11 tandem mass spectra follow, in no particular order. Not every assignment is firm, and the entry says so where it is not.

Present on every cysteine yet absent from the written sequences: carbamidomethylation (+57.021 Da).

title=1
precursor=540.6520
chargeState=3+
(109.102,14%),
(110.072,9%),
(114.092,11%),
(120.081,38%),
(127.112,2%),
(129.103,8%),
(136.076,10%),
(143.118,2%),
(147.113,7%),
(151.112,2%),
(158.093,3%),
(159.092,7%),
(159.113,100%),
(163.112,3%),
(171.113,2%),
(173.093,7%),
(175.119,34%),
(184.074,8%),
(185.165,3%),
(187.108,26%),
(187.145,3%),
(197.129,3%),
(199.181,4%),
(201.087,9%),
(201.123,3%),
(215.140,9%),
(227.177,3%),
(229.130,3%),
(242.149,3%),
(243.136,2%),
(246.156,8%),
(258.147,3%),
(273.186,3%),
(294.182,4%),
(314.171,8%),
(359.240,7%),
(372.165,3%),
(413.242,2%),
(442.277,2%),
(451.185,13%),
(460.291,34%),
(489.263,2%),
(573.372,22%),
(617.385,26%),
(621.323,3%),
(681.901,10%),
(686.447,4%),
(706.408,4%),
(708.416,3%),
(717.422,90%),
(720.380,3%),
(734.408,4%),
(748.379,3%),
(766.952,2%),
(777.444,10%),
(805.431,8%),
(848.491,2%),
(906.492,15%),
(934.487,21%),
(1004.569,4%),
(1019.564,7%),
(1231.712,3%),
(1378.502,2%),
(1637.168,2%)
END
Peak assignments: y1 +R = 175.12, y2 +A = 246.16, y3 +L = 359.24, y4 +T = 460.29, y5 +I = 573.37, y12^2 = 681.90, y13^2 +A = 717.42, y14^2 +V = 766.95, b2 +SV = 187.11, b3 +A = 258.15, b6 +E(+21.98)LV = 621.32, b7 +I = 734.41, b9 +AE = 934.49, y1-17 = 158.09, y2-17 = 229.13, y4-18 = 442.28, y13-18^2 = 708.42, a2 = 159.11, a7 = 706.41, a9 = 906.49, VA-28 internal = 143.12, VA internal = 171.11, AE-28 internal = 173.09, IT-28 internal = 187.15, IT-18 internal = 197.13, II-28 internal = 199.18, AE internal = 201.09, IT internal = 215.14, II internal = 227.18, EI internal = 243.14, IAE internal = 314.17, VIAE internal = 413.24
Suggested sequence: SVAELVIAEIITLAR + a sodium ion in place of a proton (+21.982 Da) (site open) (highly likely)
From protein: 2-oxoglutarate reductase (NCU01439, Q7RWH3)

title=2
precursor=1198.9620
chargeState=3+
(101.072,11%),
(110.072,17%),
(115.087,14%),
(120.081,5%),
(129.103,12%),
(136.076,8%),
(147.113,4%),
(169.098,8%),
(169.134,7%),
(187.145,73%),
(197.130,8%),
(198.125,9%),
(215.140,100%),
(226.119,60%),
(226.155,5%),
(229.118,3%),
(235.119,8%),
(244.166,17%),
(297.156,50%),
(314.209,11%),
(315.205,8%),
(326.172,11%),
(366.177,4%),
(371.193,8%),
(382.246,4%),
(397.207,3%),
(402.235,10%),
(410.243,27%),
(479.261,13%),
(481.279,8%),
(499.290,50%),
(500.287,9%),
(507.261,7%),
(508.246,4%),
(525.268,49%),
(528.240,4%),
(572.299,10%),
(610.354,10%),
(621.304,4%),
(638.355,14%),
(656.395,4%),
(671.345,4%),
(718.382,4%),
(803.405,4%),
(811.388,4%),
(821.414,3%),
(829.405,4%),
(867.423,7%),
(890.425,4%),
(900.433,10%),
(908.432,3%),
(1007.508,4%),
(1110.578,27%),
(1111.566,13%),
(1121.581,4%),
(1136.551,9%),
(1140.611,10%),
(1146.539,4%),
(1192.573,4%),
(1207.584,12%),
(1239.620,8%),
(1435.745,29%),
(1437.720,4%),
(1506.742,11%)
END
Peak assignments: y1 +K = 147.11, y2 +P = 244.17, y3 +A = 315.21, y5 +EQ = 572.30, y7 +QE = 829.41, y8 +A = 900.43, y9^2 +I = 507.26, y10 +P = 1110.58, y11 +E = 1239.62, y13 +PV = 1435.75, y13^2 = 718.38, b2 +TL = 215.14, b3 +V = 314.21, b6 +PQA = 610.35, y1-18 = 129.10, y2-18 = 226.16, y7-18 = 811.39, b2-18 = 197.13, a2 = 187.15, PQA internal = 297.16, DIP internal = 326.17, VEAP internal = 397.21, PQAL internal = 410.24, PQALD internal = 525.27, PEVSAH internal = 621.30, PQALDI internal = 638.36, imm. Q = 101.07, imm. H = 110.07
Suggested sequence: TLVPQALDIPEVSAHTVSVEAPVEPIAQEEQAPK at M+2 (highly likely)
Modified residues: none; Monoisotopic mass: 3591.8672 Da; Matched intensity: 61%; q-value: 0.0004; From protein: AMP-activated protein kinase glycogen-binding domain-containing protein (NCU06247, Q7SBR0)

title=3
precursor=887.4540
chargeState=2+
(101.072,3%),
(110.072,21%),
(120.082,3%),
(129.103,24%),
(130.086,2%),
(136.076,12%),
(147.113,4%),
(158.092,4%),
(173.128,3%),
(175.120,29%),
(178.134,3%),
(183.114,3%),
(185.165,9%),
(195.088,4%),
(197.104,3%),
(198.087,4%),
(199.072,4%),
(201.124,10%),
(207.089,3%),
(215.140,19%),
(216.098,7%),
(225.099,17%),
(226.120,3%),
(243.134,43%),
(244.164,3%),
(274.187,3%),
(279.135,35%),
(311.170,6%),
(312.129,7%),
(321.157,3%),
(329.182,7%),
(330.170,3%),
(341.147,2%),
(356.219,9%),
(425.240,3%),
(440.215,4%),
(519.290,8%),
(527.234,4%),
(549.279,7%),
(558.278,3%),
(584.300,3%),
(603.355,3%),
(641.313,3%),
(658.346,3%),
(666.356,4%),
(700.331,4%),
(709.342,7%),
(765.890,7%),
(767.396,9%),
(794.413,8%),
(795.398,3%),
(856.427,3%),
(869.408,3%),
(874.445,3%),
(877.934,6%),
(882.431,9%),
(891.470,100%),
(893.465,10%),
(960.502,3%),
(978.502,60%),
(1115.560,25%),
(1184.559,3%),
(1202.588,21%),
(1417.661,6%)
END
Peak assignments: y1 +R = 175.12, y2 +V = 274.19, y5 +SAS = 519.29, y6 +F = 666.36, y8 +GA = 794.41, y9 +P = 891.47, y10 +S = 978.50, y11 +H = 1115.56, y11^2 = 558.28, y12 +S = 1202.59, y14 +SQ = 1417.66, y14^2 = 709.34, y15^2 +L = 765.89, b2 +IE = 243.13, b3 +L = 356.22, b6 +SQS = 658.35, b7 +H = 795.40, b8 +S = 882.43, y1-17 = 158.09, y9-17 = 874.45, y10-18 = 960.50, y11-18^2 = 549.28, y14-18^2 = 700.33, b4-18 = 425.24, b6-17 = 641.31, a2 = 215.14, prec-18^2 = 877.93, LS-28 internal = 173.13, LS-18 internal = 183.11, SH-28 internal = 197.10, SQ-18 internal = 198.09, LS internal = 201.12, SH-18 internal = 207.09, SQ internal = 216.10, SH internal = 225.10, PGA internal = 226.12, LSQ-18 internal = 311.17, SHS internal = 312.13, LSQ internal = 329.18, imm. Q = 101.07, imm. H = 110.07, imm. F = 120.08
Suggested sequence: IELSQSHSPGAFSASVR at M+1 (almost certain)
Modified residues: none; Monoisotopic mass: 1771.8853 Da; Matched intensity: 77%; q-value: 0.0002; From protein: Nucleoporin Nup159/Nup146 N-terminal domain-containing protein (NCU08604, Q7SDF8)

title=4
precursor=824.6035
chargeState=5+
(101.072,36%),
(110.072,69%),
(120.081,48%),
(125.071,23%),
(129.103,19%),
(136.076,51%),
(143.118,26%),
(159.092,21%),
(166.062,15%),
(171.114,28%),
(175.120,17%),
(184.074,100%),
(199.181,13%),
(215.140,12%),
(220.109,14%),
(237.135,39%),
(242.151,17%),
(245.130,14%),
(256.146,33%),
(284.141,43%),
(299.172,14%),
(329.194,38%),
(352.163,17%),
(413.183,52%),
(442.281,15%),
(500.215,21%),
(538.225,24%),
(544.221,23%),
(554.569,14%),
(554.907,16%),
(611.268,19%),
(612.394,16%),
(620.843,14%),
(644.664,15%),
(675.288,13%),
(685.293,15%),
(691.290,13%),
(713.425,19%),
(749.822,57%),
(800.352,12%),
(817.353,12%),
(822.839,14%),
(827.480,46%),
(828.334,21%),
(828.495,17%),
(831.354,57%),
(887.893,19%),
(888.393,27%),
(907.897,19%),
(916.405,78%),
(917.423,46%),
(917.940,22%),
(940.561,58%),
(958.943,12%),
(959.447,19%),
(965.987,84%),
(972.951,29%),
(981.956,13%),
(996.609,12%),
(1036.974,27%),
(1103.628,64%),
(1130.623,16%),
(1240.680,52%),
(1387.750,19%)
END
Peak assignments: y1 +R = 175.12, y3 +GP = 329.19, y4 +I = 442.28, y6 +GL = 612.39, y7 +T = 713.43, y8 +N = 827.48, y9 +L = 940.56, y10 +Y = 1103.63, y11 +H = 1240.68, y11^2 = 620.84, y12 +F = 1387.75, y16^2 = 965.99, b2 +VH = 237.14, b3 +D = 352.16, b5 +AD = 538.23, b6 +H = 675.29, b12^2 = 685.29, b13^2 +E = 749.82, b13^3 = 500.22, b14^2 +Y = 831.35, b14^3 = 554.57, b15^2 +L = 887.89, b16^2 +G = 916.41, b16^3 = 611.27, b17^2 +L = 972.95, b18^2 +Q = 1036.97, b24^3 = 959.45, b14-17^2 = 822.84, b16-17^2 = 907.90, LG-28 internal = 143.12, LG internal = 171.11, LT internal = 215.14, LQ internal = 242.15, PW-28 internal = 256.15, PW internal = 284.14, GLQ internal = 299.17, PWE internal = 413.18, PWEM internal = 544.22, PWEMF internal = 691.29, imm. Q = 101.07, imm. H = 110.07, imm. F = 120.08, imm. Y = 136.08, imm. W = 159.09, b14^3 iso1 = 554.91, b15^2 iso1 = 888.39
Suggested sequence: VHDADHLTNDNHEYLGLQIPWEMFHYLNTGLIGPR at M+3 (almost certain)
Modified residues: none; Monoisotopic mass: 4114.9748 Da; Matched intensity: 78%; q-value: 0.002; From protein: MKT1 protein (NCU03662, Q1K6P6)

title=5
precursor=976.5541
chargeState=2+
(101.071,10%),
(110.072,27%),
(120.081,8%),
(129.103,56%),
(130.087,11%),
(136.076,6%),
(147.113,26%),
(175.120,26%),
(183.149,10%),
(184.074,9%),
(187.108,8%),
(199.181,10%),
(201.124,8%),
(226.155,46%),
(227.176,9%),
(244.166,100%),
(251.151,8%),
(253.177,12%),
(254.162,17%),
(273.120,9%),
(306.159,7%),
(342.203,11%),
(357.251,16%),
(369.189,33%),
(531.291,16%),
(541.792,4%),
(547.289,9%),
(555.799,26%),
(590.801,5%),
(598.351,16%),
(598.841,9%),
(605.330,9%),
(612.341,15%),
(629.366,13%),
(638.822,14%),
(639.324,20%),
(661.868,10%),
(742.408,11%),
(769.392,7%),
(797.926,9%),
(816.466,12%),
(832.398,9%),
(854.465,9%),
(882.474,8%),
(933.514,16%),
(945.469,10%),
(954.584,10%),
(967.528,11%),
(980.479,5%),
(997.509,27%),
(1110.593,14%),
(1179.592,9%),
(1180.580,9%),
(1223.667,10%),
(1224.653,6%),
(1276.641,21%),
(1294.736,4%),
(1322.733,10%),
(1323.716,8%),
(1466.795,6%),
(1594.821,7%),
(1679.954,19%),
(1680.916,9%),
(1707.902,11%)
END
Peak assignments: y1 +K = 147.11, y2 +P = 244.17, y3 +L = 357.25, y6 +SGQ = 629.37, y9 +LLV = 954.58, b2 +RP = 254.16, b3 +D = 369.19, b7 = 769.39, b8 +I = 882.47, b9 +D = 997.51, b10 +L = 1110.59, b10^2 = 555.80, b11 +L = 1223.67, b11^2 = 612.34, b12 +V = 1322.73, b12^2 = 661.87, b14 +SG = 1466.80, b15^2 +Q = 797.93, b16^2 +L = 854.47, y1-18 = 129.10, y1-17 = 130.09, y2-18 = 226.16, y16-18 = 1679.95, y16-17 = 1680.92, b9-17 = 980.48, b10-17^2 = 547.29, prec-17^2 = 967.53, VS internal = 187.11, LL-28 internal = 199.18, LL internal = 227.18, SNA internal = 273.12, IDL internal = 342.20, imm. Q = 101.07
Suggested sequence: RPDKSNAIDLLVSGQLPK at M+1 (almost certain)
Modified residues: none; Monoisotopic mass: 1950.0898 Da; Matched intensity: 63%; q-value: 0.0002; From protein: Bifunctional purine biosynthesis protein (ad-5, Q7SDI1)

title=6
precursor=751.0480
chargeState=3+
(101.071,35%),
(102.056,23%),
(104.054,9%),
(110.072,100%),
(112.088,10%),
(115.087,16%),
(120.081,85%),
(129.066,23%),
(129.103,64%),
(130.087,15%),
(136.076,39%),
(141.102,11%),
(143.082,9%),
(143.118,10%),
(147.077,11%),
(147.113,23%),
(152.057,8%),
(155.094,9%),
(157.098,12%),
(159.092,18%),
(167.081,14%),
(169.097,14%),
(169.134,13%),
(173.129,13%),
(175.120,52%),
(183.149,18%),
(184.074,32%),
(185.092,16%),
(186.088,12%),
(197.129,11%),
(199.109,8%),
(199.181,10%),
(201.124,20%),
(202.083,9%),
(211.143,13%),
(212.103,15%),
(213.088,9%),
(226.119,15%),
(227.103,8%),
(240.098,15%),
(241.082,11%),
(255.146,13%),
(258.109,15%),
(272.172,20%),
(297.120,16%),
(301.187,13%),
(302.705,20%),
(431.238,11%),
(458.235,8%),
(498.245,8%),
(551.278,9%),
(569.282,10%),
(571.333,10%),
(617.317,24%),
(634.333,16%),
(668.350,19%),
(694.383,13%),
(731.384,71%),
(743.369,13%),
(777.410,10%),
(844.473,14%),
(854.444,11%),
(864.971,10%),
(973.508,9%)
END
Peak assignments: y1 +R = 175.12, y4 +GHE = 498.25, y5 +A = 569.28, y6 +V = 668.35, y8 +SV = 854.44, y14^2 = 743.37, b11^2 = 634.33, imm. E = 102.06, imm. H = 110.07, imm. R-17 = 112.09
Suggested sequence: RKS(+79.97)SIISNLTSESVVAGHER at M+1 (less likely) / RKSS(+79.97)IISNLTSESVVAGHER at M+1 (less likely)

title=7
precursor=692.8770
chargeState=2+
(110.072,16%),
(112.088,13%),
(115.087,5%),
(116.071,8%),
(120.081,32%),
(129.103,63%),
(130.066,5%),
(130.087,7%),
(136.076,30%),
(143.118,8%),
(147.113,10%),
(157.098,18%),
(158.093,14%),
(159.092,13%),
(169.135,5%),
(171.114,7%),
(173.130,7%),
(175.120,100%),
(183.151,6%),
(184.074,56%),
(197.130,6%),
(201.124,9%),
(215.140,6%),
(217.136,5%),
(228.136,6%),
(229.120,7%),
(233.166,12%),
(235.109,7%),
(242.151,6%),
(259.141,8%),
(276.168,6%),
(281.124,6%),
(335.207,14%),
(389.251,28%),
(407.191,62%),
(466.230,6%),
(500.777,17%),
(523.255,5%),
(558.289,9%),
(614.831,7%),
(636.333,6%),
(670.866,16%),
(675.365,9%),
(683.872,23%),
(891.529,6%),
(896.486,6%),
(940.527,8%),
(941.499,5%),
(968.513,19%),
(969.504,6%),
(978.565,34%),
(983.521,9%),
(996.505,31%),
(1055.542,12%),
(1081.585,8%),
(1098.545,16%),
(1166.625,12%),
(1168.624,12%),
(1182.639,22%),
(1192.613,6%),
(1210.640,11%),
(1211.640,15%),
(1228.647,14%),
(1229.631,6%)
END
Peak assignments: y1 +R = 175.12, y2 +T = 276.17, y3 +I = 389.25, y7 = 891.53, y8 +S = 978.57, y9^2 +D(+21.98) = 558.29, y10 +L = 1228.65, y10^2 = 614.83, b2 +GV = 157.10, b4 +LD(+21.98) = 407.19, b9 = 996.51, b11 +IT = 1210.64, y1-17 = 158.09, y2-17 = 259.14, y9-17 = 1098.55, y10-17 = 1211.64, b11-18 = 1192.61, a2 = 129.10, a9 = 968.51, a11 = 1182.64, prec-18^2 = 683.87, IT-18 internal = 197.13, IT internal = 215.14, SF internal = 235.11, imm. R-17 = 112.09, imm. F = 120.08
Suggested sequence: GVLDSFLIEITR with a sodium ion in place of a proton (+21.982 Da) (unlocalised) (highly likely)
From protein: 6-phosphogluconate dehydrogenase, decarboxylating (ppm-2, Q7SFZ4)

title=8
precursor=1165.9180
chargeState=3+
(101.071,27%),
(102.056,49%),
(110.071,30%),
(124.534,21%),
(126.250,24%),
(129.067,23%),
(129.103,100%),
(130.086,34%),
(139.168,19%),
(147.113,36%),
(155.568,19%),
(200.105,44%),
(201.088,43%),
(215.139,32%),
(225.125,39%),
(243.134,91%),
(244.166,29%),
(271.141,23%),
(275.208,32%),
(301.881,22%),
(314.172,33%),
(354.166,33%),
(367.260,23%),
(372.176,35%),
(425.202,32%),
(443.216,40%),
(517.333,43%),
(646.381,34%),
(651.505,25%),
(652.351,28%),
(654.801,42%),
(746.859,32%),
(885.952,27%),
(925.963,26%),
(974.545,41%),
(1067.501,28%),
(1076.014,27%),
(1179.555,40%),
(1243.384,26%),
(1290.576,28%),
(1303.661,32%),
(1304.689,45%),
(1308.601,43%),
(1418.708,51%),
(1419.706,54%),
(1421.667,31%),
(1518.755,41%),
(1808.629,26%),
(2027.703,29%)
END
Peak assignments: y1 +K = 147.11, y2 +K = 275.21, y4 +EI = 517.33, y5 +E = 646.38, y8 +SQL = 974.55, y12 = 1303.66, y12^2 = 652.35, y13 +D = 1418.71, b2 +EL = 243.13, b3 +E = 372.18, b4 +A = 443.22, b11 = 1179.56, b12 +E = 1308.60, b12^2 = 654.80, b13 +L = 1421.67, b14^2 +A = 746.86, y1-18 = 129.10, y1-17 = 130.09, b2-18 = 225.13, b3-18 = 354.17, b4-18 = 425.20, b12-18 = 1290.58, a1 = 102.06, a2 = 215.14, EA internal = 201.09, AAQ internal = 271.14, LEA internal = 314.17, imm. Q = 101.07, imm. H = 110.07, y13 iso1 = 1419.71
Suggested sequence: ELEALQASHAEELAAAQQSVDGSNASQLEEIKK at M+1 (highly likely)
Modified residues: none; Monoisotopic mass: 3493.7172 Da; Matched intensity: 70%; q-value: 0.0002; From protein: ELK domain-containing protein (NCU04826, Q7S6K9)

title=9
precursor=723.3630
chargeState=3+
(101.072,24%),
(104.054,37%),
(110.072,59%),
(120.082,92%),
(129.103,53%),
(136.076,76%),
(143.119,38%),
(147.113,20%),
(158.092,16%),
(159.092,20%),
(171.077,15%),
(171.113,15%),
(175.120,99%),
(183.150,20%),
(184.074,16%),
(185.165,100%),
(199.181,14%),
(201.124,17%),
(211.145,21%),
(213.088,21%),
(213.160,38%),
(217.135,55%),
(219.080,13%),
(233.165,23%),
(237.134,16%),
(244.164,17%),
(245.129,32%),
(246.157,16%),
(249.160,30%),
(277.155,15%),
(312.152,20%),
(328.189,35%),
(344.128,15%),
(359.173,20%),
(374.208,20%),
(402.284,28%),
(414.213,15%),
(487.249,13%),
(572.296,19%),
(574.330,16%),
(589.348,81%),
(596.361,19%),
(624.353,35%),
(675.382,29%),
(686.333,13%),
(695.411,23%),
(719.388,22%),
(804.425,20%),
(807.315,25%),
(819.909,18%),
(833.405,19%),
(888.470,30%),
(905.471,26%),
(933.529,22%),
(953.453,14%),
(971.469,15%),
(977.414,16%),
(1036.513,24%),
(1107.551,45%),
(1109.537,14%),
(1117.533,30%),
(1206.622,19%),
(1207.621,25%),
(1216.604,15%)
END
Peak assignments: y1 +R = 175.12, y4 +PYH = 572.30, y5 +N = 686.33, y6 +F = 833.41, y8 +FH = 1117.53, y9 +V = 1216.60, y13^2 = 819.91, b2 +GL = 171.11, y1-17 = 158.09, a2 = 143.12, PFN internal = 359.17, imm. H = 110.07, imm. F = 120.08, imm. Y = 136.08
Suggested sequence: GLPFNPSTHVFHFNPYHR at M+1 (highly likely)
Modified residues: none; Monoisotopic mass: 2166.0548 Da; Matched intensity: 29%; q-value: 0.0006; From protein: Protein phosphatase (NCU00958, Q7SGG4)

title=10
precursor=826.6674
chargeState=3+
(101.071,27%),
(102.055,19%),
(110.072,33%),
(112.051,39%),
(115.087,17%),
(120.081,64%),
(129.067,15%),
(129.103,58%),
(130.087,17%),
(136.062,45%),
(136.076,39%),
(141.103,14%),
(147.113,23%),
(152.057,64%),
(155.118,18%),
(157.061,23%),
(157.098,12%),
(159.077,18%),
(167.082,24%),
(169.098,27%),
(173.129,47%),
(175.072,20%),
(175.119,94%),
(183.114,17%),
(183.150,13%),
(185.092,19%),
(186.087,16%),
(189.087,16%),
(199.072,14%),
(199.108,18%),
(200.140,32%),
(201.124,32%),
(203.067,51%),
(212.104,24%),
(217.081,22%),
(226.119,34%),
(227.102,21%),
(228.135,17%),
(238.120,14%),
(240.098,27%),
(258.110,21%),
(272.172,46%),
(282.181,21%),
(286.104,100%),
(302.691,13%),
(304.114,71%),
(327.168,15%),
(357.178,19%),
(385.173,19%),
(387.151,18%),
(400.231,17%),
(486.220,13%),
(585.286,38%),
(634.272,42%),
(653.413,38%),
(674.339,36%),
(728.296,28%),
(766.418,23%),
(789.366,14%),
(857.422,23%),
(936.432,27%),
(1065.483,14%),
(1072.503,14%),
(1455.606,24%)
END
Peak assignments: y1 +R = 175.12, y6 = 674.34, y7 +D = 789.37, y8 +F = 936.43, y9 +E = 1065.48, b2 +SD = 203.07, b3 +T = 304.11, y5-18 = 585.29, b3-18 = 286.10, b4-18 = 385.17, b5-18 = 486.22, a2 = 175.07, imm. E = 102.06, imm. H = 110.07, imm. F = 120.08
Suggested sequence: SDTVTSSEVSS(+79.97)DHEFDASGFHR at M+1 (less likely) / SDTVTSSEVS(+79.97)SDHEFDASGFHR at M+1 (less likely) / SDTVTSS(+79.97)EVSSDHEFDASGFHR at M+1 (less likely) / SDTVTS(+79.97)SEVSSDHEFDASGFHR at M+1 (less likely)

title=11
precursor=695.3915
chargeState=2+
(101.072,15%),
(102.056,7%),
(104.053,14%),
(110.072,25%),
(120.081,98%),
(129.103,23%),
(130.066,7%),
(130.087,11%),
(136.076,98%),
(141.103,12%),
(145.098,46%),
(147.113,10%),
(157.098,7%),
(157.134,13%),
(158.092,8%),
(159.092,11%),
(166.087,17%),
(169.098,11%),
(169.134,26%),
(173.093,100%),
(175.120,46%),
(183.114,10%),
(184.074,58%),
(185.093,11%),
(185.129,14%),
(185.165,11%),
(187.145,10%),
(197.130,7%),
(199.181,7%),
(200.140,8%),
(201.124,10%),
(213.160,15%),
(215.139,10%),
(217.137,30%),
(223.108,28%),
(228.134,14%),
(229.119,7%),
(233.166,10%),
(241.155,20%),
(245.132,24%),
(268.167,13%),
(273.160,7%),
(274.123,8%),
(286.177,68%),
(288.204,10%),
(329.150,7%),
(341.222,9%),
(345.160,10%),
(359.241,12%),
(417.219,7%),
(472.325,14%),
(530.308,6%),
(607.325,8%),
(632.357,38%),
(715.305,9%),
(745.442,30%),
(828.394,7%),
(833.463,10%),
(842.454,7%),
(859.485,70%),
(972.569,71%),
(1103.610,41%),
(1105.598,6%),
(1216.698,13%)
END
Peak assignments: y1 +R = 175.12, y2 +L = 288.20, y3 +A = 359.24, y4 +L = 472.33, y5 +C = 632.36, y6 +L = 745.44, y7 +N = 859.49, y8 +L = 972.57, y9 +M = 1103.61, y10 +L = 1216.70, b2 +TA = 173.09, b3 +L = 286.18, b4 +M = 417.22, b5 +L = 530.31, y1-17 = 158.09, y7-17 = 842.45, b3-18 = 268.17, a2 = 145.10, AL-28 internal = 157.13, AL internal = 185.13, LN-28 internal = 200.14, LM-28 internal = 217.14, LN internal = 228.13, LM internal = 245.13, LC internal = 274.12, LNL internal = 341.22, CLA internal = 345.16, imm. M = 104.05
Suggested sequence: TALMLNLCLALR at M+1 (almost certain)
Modified residues: only the fixed ones; Monoisotopic mass: 1387.7680 Da; Matched intensity: 53%; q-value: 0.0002; From protein: Urease accessory protein ureG (NCU01511, Q1K5K4)

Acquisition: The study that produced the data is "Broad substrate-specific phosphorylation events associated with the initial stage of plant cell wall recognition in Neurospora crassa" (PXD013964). The sample was prepared from Neurospora crassa. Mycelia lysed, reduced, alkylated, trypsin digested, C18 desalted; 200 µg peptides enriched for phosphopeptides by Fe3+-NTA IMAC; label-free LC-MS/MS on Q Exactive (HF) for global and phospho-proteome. Cleavage enzyme: trypsin.